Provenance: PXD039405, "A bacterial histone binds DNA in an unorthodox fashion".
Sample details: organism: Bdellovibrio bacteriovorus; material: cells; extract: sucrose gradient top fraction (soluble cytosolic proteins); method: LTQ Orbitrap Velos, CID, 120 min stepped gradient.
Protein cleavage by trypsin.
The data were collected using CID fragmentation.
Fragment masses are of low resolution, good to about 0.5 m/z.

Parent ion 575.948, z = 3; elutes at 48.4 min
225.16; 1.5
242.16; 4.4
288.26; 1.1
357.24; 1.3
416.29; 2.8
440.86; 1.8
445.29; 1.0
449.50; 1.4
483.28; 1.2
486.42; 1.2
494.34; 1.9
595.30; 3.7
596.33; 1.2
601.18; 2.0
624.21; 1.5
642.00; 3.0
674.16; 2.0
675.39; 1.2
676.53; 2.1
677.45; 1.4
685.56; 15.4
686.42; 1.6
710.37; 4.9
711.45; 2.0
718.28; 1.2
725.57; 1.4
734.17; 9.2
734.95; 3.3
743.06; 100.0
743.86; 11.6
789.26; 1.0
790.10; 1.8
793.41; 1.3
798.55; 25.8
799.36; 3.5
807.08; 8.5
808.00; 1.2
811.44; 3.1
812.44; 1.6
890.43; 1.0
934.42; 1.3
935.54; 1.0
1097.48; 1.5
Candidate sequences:
1. LQDSK[+57.0215]GNDTDTYALK (prob. 0.85)
2. something unlisted (prob. 0.15)
PTMs: carbamidomethylation on K5; Molecular formula: C72H116N20O29; Backbone bonds with an ion: 8 of 14; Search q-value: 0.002; Protein: Flagellin (fliC, P04949); Species: Escherichia coli; Observed mass: 1724.822 Da
Peak assignments:
595.30  y5
710.37  y6
811.44  y7
1097.48  y10
642.00  y11^2
685.56  y12^2
743.06  y13^2
807.08  y14^2
676.53  y12-H2O^2
798.55  y14-NH3^2
416.29  a4
734.17  b13^2 or y13-H2O^2
596.33  y5 isotope
711.45  y6 isotope
812.44  y7 isotope